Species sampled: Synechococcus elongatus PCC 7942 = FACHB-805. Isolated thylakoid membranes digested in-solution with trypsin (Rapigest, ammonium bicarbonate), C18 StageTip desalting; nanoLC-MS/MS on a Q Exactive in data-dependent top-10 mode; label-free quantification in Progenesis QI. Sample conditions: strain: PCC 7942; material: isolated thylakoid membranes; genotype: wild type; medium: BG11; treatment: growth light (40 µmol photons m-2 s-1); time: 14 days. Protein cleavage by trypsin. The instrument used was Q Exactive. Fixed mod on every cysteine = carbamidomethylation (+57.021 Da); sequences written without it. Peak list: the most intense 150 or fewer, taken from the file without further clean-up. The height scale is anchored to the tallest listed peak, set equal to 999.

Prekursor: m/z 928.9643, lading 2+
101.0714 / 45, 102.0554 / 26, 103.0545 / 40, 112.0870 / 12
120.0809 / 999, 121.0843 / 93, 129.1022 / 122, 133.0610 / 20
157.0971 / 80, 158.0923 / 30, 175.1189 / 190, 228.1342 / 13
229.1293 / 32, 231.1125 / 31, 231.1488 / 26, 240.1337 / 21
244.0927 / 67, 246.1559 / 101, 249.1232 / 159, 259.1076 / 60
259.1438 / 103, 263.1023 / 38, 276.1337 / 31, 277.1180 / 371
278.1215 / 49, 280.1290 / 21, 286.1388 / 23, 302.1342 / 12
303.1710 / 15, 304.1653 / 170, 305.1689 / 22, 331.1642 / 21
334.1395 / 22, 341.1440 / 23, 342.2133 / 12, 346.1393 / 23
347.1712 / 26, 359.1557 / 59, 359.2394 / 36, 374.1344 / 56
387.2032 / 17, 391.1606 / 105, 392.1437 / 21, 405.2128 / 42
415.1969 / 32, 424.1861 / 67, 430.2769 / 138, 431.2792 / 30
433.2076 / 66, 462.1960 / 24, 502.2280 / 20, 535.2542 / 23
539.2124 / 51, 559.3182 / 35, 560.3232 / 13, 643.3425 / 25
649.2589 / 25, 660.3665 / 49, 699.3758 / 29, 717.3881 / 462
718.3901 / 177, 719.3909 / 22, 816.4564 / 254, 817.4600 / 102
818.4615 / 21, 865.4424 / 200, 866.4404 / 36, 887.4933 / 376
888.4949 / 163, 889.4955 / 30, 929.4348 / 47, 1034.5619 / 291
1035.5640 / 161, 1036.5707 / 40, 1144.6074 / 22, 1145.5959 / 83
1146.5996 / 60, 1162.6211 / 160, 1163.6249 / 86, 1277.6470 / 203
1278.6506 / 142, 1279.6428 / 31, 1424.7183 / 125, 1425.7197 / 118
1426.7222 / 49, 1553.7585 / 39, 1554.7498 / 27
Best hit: GVFEFDQFAVGTEAIAR 99%
Formula: C85H125N21O26
Explained intensity: 90%
Bonds covered: 15 of 16
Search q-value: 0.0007
Cleavage: one end was not made by the enzyme
Peak labels:
* 175.1189 = y1
* 246.1559 = y2
* 359.2394 = y3
* 430.2769 = y4
* 559.3182 = y5
* 660.3665 = y6
* 717.3881 = y7
* 816.4564 = y8
* 887.4933 = y9
* 1034.5619 = y10
* 1162.6211 = y11
* 1277.6470 = y12
* 1424.7183 = y13
* 1553.7585 = y14
* 157.0971 = b2
* 304.1653 = b3
* 433.2076 = b4
* 158.0923 = y1-NH3
* 229.1293 = y2-NH3
* 342.2133 = y3-NH3
* 643.3425 = y6-NH3
* 699.3758 = y7-H2O
* 1144.6074 = y11-H2O
* 1145.5959 = y11-NH3
* 415.1969 = b4-H2O
* 129.1022 = a2
* 405.2128 = a4
* 228.1342 = int. AVG
* 244.0927 = int. DQ
* 249.1232 = int. FE-CO
* 259.1076 = int. FE-H2O
* 263.1023 = int. FD
* 276.1337 = int. QF
* 277.1180 = int. FE
* 302.1342 = int. TEA
* 347.1712 = int. QFA
* 359.1557 = int. GTEA
* 374.1344 = int. EFD-H2O
* 391.1606 = int. FDQ
* 392.1437 = int. EFD
* 424.1861 = int. FEF
* 462.1960 = int. DQFA
* 539.2124 = int. FEFD
* 101.0714 = imm Q
* 102.0554 = imm E
* 112.0870 = imm R-NH3
* 120.0809 = imm F
* 121.0843 = imm F isotope
* 278.1215 = int. FE isotope
* 305.1689 = b3 isotope
* 431.2792 = y4 isotope
* 560.3232 = y5 isotope
* 718.3901 = y7 isotope
* 719.3909 = y7 2nd isotope
* 817.4600 = y8 isotope
* 818.4615 = y8 2nd isotope
* 888.4949 = y9 isotope
* 889.4955 = y9 2nd isotope
* 1035.5640 = y10 isotope
* 1036.5707 = y10 2nd isotope
* 1146.5996 = y11-NH3 isotope
* 1163.6249 = y11 isotope
* 1278.6506 = y12 isotope
* 1279.6428 = y12 2nd isotope
* 1425.7197 = y13 isotope
* 1426.7222 = y13 2nd isotope
* 1554.7498 = y14 isotope